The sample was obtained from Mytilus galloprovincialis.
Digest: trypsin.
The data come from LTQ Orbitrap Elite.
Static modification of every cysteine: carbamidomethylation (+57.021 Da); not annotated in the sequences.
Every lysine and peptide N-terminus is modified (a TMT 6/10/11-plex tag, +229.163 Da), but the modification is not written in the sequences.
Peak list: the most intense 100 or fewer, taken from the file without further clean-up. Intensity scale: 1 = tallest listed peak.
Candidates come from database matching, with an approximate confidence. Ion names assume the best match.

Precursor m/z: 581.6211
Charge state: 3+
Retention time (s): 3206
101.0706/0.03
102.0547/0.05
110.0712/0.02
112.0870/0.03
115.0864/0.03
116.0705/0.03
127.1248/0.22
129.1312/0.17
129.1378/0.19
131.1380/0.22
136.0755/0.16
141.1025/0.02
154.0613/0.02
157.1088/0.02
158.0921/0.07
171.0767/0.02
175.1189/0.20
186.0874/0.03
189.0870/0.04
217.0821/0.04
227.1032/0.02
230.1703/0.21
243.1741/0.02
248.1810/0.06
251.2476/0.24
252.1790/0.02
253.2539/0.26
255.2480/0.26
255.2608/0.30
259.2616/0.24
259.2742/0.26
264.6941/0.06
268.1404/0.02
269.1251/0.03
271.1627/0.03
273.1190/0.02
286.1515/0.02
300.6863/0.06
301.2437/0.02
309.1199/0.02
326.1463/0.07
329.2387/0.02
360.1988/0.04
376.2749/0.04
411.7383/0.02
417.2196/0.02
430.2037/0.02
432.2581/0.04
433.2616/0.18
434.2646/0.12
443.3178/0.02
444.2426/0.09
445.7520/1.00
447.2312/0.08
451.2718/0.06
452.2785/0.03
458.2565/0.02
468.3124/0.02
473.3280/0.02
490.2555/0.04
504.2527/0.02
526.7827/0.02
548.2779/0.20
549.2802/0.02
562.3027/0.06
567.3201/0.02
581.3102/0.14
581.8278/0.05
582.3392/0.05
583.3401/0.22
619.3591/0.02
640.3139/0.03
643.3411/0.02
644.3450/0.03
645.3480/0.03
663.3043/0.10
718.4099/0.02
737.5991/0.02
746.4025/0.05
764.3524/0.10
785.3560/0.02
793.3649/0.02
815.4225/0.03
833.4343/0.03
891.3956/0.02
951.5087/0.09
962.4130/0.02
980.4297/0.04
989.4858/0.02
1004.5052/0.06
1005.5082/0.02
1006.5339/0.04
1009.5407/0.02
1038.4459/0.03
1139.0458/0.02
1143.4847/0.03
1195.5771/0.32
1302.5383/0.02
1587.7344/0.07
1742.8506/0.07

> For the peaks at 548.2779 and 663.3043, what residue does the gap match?
Subtraction gives 115.0264, which matches the residue mass of aspartate (D) (115.0269).

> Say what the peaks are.
175.12 → y1 +R
360.20 → y3 +GQ
447.23 → y4 +S
548.28 → y5 +T
663.30 → y6 +D
764.35 → y7 +T
980.43 → y9 +SE
1143.48 → y10 +Y
329.24 → b1 +V
243.17 → b2(2+) +R
300.69 → b3(2+) +D
490.26 → b6(2+) +YSE
1195.58 → b8 +TD
157.11 → y1-18
158.09 → y1-17
286.15 → y2-17
430.20 → y4-17
962.41 → y9-18
468.31 → b2-17
583.34 → b3-17
746.40 → b4-17
833.43 → b5-17
417.22 → b5-17(2+)
301.24 → a1
1742.85 → p
273.12 → internal SGQ
101.07 → immonium Q
102.05 → immonium E
112.09 → immonium R-17
136.08 → immonium Y
230.17 → cleaved tag
127.12 → reporter
129.13 → reporter
129.14 → reporter
131.14 → reporter
549.28 → y5 isotope

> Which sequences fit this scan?
- VRDYSETDTSGQR | almost certain